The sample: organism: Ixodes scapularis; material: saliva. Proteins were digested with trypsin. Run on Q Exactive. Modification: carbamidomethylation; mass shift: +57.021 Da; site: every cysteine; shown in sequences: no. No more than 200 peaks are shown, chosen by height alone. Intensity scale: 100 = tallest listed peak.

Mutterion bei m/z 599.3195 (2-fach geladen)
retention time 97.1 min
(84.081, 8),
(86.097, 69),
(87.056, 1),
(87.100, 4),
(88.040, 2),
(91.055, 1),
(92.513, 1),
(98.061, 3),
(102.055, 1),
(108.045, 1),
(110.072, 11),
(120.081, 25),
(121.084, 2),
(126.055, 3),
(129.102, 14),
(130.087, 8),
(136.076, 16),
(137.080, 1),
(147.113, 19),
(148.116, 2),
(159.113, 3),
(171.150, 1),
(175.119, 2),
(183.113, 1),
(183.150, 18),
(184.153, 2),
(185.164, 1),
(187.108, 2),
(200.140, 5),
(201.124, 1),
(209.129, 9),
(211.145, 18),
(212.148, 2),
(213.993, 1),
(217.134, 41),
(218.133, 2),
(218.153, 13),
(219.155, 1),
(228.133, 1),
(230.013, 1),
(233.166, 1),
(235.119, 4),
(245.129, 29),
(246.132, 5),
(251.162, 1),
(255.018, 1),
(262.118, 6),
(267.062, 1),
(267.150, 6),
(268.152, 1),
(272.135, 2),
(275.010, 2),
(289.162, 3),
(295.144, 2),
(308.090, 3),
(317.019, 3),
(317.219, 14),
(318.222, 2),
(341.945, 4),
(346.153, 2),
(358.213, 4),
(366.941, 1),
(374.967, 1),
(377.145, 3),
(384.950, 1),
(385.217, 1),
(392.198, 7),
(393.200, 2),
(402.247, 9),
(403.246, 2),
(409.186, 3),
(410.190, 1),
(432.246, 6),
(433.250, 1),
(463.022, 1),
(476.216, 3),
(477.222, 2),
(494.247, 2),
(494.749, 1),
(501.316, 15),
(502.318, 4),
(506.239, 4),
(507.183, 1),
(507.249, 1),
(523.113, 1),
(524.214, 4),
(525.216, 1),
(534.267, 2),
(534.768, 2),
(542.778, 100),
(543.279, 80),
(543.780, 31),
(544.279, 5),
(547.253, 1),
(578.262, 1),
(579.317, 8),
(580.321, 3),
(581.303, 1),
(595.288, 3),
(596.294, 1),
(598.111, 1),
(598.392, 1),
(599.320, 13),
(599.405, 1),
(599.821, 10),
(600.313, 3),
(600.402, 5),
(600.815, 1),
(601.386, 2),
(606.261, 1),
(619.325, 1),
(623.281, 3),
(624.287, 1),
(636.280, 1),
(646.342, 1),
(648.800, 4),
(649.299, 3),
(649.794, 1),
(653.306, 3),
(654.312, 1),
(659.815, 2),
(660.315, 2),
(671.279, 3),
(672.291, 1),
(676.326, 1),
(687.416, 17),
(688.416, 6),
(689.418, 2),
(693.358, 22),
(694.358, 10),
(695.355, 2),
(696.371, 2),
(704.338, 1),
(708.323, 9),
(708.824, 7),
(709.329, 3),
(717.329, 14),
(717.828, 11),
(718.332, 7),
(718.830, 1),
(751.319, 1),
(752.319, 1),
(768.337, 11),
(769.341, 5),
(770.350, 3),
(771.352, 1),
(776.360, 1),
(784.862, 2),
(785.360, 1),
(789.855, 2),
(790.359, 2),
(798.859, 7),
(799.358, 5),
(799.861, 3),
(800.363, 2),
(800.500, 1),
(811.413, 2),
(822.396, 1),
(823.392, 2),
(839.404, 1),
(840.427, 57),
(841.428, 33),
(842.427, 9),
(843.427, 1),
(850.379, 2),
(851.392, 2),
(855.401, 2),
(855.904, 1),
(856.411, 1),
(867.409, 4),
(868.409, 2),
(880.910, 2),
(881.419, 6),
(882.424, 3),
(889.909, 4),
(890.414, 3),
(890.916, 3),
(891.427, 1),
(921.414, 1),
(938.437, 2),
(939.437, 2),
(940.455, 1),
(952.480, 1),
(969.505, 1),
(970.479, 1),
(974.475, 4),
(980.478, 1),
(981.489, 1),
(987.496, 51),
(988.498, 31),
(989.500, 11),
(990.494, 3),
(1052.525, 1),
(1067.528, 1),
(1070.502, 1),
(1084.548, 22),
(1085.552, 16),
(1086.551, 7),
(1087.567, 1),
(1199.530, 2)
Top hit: IPFFNFDVAK
Confidence: 99%
Other contenders: none close
Modifications: none
Monoisotopic mass: 1196.6230 Da
Source protein: Putative cytotoxin-like protein (A0A4D5RMU9)
Protein positions: 51-60
Taxon: Ixodes scapularis
Observed mass: 1196.624 Da
Explained peaks: imm. K-NH3 at 84.081 | imm. L/I at 86.097 | imm. N at 87.056 | imm. L/I isotope at 87.100 | imm. D at 88.040 | imm. F at 120.081 | imm. F isotope at 121.084 | y1-H2O at 129.102 | y1-NH3 at 130.087 | y1 at 147.113 | y1 isotope at 148.116 | a2 at 183.150 | a2 isotope at 184.153 | y2-H2O at 200.140 | y2-NH3 at 201.124 | b2 at 211.145 | b2 isotope at 212.148 | internal PF-CO at 217.134 | y2 at 218.153 | y2 isotope at 219.155 | internal PF at 245.129 | internal PF isotope at 246.132 | internal FN at 262.118 | internal FF-CO at 267.150 | internal FF-CO isotope at 268.152 | internal FF at 295.144 | y3 at 317.219 | y3 isotope at 318.222 | b3 at 358.213 | internal NFD at 377.145 | internal PFF at 392.198 | internal PFF isotope at 393.200 | internal FFN at 409.186 | internal FFN isotope at 410.190 | y4 at 432.246 | y4 isotope at 433.250 | internal NFDV at 476.216 | internal NFDV isotope at 477.222 | y8 2+ at 494.247 | y8 2+ isotope at 494.749 | internal PFFN at 506.239 | internal FNFD at 524.214 | internal FNFD isotope at 525.216 | y9-NH3 2+ at 534.267 | y9-NH3 2+ isotope at 534.768 | y9 2+ at 542.778 | y9 2+ isotope at 543.279 | y9 2+ 2nd isotope at 543.780 | y9 2+ 3rd isotope at 544.279 | y5 at 579.317 | y5 isotope at 580.321 | prec 2+ at 599.320 | prec 2+ isotope at 599.821 | b5 at 619.325 | internal PFFNF at 653.306 | internal PFFNF isotope at 654.312 | y6-NH3 at 676.326 | y6 at 693.358 | y6 isotope at 694.358 | y6 2nd isotope at 695.355 | internal PFFNFD at 768.337 | internal PFFNFD isotope at 769.341 | internal PFFNFD 2nd isotope at 770.350 | internal PFFNFD 3rd isotope at 771.352 | y7-NH3 at 823.392 | y7 at 840.427 | y7 isotope at 841.428 | y7 2nd isotope at 842.427 | y7 3rd isotope at 843.427 | b7 at 881.419 | b7 isotope at 882.424 | y8 at 987.496 | y8 isotope at 988.498 | y8 2nd isotope at 989.500 | y9-NH3 at 1067.528 | y9 at 1084.548 | y9 isotope at 1085.552 | y9 2nd isotope at 1086.551
Likely also present: HPEAERLPCVEDYLSVVLNR, charge 4, m/z 599.81; its peaks: y1 at 175.119 | b2 at 235.119 | y2 at 289.162 | y3 at 402.247 | y4 at 501.316 | y6 at 687.416 | y7 at 800.500